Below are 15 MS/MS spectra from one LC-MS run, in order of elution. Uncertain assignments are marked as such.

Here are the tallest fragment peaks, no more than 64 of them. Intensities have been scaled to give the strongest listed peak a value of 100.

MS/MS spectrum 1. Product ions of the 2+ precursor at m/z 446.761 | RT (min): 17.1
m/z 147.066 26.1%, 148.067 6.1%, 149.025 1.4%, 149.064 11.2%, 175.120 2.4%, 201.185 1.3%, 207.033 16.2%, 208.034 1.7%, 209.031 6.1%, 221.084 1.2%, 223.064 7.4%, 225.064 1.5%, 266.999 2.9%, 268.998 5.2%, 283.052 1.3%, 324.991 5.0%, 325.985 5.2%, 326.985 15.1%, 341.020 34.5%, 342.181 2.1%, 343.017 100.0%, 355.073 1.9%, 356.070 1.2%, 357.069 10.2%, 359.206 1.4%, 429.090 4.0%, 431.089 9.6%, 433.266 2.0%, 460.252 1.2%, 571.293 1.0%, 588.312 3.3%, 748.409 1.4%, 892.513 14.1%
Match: no reliable match

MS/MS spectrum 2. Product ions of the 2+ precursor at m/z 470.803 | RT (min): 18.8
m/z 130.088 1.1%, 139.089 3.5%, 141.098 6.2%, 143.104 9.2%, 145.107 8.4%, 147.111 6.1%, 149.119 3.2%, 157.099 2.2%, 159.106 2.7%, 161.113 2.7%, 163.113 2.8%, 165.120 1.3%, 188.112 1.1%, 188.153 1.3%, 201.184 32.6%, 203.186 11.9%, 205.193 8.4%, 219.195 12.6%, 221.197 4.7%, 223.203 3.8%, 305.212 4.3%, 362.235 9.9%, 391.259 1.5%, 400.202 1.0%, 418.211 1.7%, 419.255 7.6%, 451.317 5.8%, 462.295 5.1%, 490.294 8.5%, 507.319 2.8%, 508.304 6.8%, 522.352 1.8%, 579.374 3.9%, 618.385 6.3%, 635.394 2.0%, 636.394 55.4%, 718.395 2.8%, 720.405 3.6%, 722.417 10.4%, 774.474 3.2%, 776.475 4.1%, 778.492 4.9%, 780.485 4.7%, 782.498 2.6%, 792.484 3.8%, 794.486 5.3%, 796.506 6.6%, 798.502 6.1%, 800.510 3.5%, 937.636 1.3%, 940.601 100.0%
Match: not identified

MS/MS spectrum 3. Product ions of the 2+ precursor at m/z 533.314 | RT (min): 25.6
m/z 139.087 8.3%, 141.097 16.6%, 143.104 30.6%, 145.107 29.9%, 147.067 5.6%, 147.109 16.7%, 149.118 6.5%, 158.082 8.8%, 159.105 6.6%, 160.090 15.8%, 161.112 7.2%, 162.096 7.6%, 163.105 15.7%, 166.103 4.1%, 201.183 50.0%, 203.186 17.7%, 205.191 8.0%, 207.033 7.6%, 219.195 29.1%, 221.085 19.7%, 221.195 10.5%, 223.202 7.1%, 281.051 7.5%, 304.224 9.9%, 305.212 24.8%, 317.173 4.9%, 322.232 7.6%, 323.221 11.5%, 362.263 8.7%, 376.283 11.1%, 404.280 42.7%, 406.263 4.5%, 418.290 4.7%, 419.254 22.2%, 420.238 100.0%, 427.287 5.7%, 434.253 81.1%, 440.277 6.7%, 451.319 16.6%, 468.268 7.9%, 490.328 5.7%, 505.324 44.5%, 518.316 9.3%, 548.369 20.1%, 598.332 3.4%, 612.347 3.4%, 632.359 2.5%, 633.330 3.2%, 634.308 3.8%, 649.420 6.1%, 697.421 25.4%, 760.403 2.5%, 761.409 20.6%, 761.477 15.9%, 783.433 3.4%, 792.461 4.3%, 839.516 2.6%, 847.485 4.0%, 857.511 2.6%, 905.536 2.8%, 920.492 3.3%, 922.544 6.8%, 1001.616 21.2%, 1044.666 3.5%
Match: unassigned

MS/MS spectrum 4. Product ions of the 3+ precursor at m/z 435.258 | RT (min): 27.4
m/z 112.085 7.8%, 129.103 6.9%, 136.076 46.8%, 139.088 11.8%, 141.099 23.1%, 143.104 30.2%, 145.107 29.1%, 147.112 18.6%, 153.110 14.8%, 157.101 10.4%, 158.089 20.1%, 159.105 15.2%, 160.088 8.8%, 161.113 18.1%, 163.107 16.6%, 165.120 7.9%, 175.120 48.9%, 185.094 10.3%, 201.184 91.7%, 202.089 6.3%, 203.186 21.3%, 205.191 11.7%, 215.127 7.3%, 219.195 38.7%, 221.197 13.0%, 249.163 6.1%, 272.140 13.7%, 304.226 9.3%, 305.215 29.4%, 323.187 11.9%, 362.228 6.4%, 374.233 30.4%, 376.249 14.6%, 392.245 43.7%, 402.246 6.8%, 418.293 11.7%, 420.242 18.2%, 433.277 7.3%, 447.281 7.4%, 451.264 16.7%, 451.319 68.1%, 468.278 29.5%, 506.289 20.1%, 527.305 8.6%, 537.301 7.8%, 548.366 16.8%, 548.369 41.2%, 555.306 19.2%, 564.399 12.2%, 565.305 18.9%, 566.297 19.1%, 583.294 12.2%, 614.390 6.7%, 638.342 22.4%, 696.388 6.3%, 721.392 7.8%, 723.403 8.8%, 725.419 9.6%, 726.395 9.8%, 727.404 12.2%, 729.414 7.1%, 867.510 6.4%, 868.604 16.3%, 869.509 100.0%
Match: none found

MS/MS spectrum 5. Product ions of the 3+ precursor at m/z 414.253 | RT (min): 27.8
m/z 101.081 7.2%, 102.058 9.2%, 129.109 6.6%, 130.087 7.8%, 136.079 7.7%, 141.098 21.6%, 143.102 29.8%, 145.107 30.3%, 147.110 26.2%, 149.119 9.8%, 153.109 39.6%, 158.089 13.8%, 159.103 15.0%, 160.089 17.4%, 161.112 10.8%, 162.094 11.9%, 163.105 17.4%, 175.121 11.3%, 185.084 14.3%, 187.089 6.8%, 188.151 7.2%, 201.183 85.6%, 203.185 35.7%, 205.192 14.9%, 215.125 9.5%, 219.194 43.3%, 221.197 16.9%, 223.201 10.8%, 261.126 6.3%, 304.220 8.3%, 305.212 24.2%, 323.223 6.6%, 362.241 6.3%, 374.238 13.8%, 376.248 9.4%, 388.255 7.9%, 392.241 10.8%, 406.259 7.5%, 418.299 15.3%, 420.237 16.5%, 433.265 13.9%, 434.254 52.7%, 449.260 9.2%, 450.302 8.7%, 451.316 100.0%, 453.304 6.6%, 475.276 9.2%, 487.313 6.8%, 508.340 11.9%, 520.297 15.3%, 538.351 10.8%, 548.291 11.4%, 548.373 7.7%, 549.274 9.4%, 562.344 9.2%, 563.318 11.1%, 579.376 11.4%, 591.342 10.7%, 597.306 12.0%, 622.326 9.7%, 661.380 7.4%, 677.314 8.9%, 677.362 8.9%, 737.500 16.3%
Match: (itraq8)-SAGAAQK(itraq8), probability 70%
Interpreted peaks: 451.316 y1 +K(itraq8); 579.376 y2 +Q; 392.241 b1 +(itraq8)-S; 520.297 b3 +AG; 591.342 b4 +A; 562.344 y2-NH3; 305.212 intact tag

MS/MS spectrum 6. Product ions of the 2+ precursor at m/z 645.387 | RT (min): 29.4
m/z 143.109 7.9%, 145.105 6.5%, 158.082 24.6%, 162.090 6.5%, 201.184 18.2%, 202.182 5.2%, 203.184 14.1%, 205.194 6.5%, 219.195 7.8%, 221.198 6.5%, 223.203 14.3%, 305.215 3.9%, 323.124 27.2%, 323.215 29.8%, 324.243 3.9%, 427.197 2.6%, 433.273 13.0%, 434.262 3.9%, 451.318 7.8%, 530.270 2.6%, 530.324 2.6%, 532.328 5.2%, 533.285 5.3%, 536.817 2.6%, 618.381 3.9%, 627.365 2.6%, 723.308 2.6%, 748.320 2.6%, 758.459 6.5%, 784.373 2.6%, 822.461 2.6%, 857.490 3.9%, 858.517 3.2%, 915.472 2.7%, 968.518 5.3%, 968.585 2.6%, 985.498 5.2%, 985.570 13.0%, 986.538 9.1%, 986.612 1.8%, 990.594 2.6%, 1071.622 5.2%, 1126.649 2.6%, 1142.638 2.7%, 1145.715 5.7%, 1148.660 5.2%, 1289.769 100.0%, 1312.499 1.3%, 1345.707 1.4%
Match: unidentified

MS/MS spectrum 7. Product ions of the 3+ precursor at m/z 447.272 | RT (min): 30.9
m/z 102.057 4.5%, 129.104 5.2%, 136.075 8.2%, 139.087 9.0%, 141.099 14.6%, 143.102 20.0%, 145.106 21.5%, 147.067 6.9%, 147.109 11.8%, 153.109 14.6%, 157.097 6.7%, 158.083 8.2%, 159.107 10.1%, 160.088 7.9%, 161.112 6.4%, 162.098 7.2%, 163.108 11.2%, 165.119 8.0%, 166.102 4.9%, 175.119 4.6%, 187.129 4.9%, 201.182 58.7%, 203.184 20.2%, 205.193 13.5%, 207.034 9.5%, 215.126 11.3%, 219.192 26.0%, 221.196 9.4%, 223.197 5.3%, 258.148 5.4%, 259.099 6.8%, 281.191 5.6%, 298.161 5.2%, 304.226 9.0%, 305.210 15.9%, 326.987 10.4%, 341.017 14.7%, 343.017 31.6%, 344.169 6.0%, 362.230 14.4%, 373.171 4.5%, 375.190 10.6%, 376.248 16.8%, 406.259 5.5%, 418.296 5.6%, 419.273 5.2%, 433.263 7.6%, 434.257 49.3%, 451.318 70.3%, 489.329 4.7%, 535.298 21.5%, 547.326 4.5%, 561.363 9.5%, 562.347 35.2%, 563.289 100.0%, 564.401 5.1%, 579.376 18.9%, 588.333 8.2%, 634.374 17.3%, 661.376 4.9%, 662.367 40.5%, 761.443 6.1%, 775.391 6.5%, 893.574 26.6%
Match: no peptide assigned

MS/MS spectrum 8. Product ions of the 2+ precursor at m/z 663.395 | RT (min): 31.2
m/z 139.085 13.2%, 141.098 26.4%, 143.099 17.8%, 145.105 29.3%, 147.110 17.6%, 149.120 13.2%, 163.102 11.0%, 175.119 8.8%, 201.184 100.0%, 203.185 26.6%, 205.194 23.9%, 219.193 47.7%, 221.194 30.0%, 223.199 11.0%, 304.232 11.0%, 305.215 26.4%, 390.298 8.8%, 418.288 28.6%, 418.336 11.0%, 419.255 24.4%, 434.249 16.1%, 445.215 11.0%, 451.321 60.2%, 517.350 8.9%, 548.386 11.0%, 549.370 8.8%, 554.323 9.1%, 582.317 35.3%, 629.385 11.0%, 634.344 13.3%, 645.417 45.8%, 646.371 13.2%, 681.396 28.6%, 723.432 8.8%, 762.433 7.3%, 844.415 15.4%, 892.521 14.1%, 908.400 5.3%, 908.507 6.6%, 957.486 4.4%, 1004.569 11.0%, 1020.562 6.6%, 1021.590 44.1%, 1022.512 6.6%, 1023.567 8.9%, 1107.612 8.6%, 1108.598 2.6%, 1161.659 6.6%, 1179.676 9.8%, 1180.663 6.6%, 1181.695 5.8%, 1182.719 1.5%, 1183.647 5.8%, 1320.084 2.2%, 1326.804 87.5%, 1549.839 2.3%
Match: no confident match

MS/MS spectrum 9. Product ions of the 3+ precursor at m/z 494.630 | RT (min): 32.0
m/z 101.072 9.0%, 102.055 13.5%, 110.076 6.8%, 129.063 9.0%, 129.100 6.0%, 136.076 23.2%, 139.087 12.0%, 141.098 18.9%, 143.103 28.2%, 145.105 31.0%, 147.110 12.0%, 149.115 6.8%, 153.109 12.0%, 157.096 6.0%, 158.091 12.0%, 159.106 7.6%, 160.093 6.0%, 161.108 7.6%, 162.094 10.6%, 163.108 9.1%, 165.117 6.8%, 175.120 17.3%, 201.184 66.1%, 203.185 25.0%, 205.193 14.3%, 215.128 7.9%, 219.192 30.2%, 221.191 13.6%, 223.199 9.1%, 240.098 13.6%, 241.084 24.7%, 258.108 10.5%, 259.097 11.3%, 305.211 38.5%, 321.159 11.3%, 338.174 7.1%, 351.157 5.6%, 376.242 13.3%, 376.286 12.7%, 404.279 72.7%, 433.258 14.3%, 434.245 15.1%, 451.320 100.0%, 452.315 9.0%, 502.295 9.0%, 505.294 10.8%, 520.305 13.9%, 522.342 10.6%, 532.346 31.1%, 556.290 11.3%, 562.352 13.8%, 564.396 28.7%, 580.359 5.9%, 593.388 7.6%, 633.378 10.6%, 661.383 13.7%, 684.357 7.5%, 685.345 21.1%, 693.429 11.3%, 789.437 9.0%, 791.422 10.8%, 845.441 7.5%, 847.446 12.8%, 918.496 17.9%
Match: (itraq8)-VQEQELK(itraq8), probability 85%
Mods: an iTRAQ 8-plex tag on the N-terminus and an iTRAQ 8-plex tag on K7 | Matched intensity: 34% | Cleavages seen: 6 of 6 | Protein match: MICOS complex subunit MIC60 (IMMT, Q16891)
Interpreted peaks: 451.320 y1 +K(itraq8); 564.396 y2 +L; 404.279 b1 +(itraq8)-V; 532.346 b2 +Q; 661.383 b3 +E; 789.437 b4 +Q; 918.496 b5 +E; 376.286 a1; 633.378 a3; 101.072 immonium Q; 102.055 immonium E; 305.211 intact tag

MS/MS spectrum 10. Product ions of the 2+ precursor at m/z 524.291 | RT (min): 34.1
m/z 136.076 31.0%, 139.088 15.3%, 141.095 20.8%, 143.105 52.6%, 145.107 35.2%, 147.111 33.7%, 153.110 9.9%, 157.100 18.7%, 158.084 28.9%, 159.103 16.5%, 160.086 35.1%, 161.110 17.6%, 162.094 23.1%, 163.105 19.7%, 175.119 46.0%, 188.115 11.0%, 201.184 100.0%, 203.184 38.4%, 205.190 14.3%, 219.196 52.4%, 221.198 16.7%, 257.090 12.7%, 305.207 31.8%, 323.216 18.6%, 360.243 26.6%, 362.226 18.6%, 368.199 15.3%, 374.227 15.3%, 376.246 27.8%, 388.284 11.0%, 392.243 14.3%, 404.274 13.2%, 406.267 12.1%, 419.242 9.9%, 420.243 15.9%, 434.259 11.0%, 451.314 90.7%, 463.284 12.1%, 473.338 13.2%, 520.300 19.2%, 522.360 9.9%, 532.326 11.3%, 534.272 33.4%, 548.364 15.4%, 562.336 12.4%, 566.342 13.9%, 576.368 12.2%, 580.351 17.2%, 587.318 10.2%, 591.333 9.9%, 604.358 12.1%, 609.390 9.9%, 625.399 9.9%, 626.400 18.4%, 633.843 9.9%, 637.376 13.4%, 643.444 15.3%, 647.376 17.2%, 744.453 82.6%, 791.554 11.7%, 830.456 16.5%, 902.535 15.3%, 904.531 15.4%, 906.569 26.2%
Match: unidentified

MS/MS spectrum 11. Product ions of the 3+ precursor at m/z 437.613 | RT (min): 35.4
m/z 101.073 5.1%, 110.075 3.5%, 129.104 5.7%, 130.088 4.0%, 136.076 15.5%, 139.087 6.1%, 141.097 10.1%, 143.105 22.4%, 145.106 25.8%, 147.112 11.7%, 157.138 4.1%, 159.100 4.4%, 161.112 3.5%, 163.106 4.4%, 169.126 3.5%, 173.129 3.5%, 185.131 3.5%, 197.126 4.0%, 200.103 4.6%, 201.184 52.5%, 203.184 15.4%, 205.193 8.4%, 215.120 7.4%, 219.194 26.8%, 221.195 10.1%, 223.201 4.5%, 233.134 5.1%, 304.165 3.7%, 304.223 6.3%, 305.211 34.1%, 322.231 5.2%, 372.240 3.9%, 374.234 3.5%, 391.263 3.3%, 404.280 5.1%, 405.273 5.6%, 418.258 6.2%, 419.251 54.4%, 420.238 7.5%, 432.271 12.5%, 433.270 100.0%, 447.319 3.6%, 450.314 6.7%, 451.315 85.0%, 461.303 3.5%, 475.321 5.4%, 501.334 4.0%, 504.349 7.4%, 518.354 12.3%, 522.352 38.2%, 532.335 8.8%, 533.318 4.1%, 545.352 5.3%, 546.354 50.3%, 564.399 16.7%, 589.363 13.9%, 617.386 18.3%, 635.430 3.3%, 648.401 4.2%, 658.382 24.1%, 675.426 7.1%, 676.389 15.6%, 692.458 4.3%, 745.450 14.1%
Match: (itraq8)-NLGSIAK(itraq8), probability 85%
Mods: an iTRAQ 8-plex tag on the N-terminus and an iTRAQ 8-plex tag on K7 | Matched intensity: 33% | Cleavages seen: 6 of 6 | Protein match: Ras GTPase-activating-like protein IQGAP1 (IQGAP1, P46940)
Interpreted peaks: 451.315 y1 +K(itraq8); 522.352 y2 +A; 635.430 y3 +I; 419.251 b1 +(itraq8)-N; 532.335 b2 +L; 589.363 b3 +G; 676.389 b4 +S; 658.382 b4-H2O; 391.263 a1; 504.349 a2; 305.211 intact tag

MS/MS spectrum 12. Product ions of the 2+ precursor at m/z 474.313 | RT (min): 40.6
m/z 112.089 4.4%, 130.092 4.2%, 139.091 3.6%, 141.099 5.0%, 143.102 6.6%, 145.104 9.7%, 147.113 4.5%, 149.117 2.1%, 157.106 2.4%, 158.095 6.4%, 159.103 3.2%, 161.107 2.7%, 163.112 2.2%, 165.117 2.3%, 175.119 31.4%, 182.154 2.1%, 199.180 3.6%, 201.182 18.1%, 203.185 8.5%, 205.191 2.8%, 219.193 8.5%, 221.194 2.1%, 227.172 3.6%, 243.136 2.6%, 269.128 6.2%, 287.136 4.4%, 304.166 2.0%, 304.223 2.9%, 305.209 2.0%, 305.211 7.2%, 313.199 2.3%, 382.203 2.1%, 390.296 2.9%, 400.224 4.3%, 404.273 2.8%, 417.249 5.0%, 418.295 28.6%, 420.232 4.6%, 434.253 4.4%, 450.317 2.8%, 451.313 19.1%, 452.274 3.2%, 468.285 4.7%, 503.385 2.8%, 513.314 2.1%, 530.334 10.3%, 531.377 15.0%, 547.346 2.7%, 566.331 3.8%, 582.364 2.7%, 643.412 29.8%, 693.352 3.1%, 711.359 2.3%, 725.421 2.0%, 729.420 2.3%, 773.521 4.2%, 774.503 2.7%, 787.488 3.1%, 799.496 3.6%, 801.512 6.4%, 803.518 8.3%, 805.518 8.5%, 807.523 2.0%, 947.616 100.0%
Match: no peptide assigned

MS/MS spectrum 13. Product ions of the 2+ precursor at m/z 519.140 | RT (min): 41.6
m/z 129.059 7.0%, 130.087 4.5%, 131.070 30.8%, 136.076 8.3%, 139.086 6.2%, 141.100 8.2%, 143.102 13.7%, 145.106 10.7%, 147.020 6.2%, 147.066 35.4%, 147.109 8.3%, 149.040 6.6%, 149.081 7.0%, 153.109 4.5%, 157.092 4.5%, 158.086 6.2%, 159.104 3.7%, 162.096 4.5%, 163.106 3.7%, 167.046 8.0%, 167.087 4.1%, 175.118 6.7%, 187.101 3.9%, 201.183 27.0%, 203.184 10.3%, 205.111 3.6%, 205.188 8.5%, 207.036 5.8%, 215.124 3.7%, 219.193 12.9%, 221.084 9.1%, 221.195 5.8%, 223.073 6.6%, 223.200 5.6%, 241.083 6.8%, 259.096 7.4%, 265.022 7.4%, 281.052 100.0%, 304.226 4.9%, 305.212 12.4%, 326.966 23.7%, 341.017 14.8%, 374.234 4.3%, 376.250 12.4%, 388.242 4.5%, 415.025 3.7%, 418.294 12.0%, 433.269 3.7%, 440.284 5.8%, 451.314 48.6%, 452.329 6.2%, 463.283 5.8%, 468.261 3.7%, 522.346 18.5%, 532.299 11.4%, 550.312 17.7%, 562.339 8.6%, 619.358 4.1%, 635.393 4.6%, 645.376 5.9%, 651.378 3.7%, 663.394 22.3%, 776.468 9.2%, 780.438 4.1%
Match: no confident match

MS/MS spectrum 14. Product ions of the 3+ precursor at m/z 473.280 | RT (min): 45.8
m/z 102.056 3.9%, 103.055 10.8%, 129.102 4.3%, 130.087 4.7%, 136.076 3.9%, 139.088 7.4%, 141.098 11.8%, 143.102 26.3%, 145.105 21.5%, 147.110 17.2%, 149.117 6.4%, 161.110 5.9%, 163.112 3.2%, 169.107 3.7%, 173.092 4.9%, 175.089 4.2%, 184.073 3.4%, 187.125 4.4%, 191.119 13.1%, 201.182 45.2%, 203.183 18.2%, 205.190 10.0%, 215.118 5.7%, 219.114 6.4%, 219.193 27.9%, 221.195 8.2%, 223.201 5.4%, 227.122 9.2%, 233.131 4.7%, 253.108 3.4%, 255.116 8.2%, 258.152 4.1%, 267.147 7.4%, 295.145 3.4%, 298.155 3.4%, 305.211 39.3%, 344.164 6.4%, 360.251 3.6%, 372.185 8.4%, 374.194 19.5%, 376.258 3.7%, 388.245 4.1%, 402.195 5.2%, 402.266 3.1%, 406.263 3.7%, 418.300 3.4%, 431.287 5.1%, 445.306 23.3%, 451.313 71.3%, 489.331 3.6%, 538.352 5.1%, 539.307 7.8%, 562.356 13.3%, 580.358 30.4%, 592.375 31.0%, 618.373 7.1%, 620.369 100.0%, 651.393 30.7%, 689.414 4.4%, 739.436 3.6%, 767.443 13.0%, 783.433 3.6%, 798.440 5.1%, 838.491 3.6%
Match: not identified

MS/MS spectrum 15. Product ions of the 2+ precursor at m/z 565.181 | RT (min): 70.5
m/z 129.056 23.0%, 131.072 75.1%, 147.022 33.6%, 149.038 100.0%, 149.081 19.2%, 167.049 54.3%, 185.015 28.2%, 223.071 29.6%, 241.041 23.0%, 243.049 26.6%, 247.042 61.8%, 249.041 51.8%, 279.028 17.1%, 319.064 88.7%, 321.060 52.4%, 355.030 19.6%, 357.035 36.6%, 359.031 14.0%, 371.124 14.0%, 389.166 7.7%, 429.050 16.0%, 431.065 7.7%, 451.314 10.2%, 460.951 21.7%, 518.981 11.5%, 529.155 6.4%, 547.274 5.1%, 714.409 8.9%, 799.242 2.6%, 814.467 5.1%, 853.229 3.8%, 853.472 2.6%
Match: none found

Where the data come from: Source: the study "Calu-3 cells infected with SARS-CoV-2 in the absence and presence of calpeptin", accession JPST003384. The biological source of the sample is Homo sapiens. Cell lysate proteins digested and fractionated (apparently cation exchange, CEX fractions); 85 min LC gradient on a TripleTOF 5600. Recorded for this sample: strain: Calu-3; material: cells. Protein digestion was performed with trypsin. Instrument used: TripleTOF 5600.